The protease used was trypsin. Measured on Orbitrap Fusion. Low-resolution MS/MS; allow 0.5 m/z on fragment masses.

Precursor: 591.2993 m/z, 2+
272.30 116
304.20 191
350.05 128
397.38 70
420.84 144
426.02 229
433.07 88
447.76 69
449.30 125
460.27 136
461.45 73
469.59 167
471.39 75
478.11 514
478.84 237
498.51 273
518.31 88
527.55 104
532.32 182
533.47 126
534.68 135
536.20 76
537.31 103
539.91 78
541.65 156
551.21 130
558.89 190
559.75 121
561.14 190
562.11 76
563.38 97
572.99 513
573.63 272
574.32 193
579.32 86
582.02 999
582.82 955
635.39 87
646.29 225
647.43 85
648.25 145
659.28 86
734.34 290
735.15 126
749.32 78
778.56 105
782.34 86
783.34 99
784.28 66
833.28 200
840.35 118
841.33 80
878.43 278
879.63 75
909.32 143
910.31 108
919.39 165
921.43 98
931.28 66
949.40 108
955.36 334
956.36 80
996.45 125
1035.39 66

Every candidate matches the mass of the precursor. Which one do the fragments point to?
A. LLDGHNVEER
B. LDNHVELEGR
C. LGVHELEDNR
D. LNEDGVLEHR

Choice A, LLDGHNVEER.

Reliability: 99%
Peak labels: 304.20 (y2), 420.84 (y7 2+), 433.07 (y3), 478.11 (y8 2+), 518.31 (b5-H2O), 532.32 (y4), 536.20 (b5), 582.02 (p-H2O 2+), 646.29 (y5), 647.43 (y5 iso1), 749.32 (b7), 783.34 (y6), 840.35 (y7), 841.33 (y7 iso1), 878.43 (b8), 879.63 (b8 iso1), 955.36 (y8), 956.36 (y8 iso1)